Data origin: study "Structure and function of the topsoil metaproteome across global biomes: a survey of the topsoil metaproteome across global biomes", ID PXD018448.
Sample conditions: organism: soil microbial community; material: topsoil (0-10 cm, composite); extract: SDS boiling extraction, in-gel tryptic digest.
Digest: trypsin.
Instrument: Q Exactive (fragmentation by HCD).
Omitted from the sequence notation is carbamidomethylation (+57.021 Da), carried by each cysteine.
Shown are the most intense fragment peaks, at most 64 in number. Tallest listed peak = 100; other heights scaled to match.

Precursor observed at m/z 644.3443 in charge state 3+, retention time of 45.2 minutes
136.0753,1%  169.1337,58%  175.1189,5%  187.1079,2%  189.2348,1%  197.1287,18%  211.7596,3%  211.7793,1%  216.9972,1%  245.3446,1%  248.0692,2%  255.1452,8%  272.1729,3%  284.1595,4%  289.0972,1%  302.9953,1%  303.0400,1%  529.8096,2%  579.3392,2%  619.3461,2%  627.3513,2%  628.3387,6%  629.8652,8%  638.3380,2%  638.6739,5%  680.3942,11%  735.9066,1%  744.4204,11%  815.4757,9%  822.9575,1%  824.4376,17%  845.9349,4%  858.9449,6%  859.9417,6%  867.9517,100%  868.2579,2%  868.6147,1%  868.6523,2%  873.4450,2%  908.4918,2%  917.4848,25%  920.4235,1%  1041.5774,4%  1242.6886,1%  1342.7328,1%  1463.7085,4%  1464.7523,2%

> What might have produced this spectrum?
PVSCQTTVSRPVTFVPR
Estimated confidence: very strong

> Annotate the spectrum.
175.1189 y_1
272.1729 y_2
619.3461 y_5
815.4757 y_7
529.8096 y_9^2
579.3392 y_10^2
629.8652 y_11^2
680.3942 y_12^2
744.4204 y_13^2
824.4376 y_14^2
867.9517 y_15^2
917.4848 y_16^2
197.1287 b_2
284.1595 b_3
255.1452 y_2-NH3
1041.5774 y_9-NH3
1342.7328 y_12-NH3
735.9066 y_13-NH3^2
858.9449 y_15-H2O^2
908.4918 y_16-H2O^2
169.1337 a_2
638.3380 p-H2O^3
638.6739 p-NH3^3
187.1079 internal-VS
248.0692 internal-SC
289.0972 internal-CQ

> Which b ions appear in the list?
b2 and b3.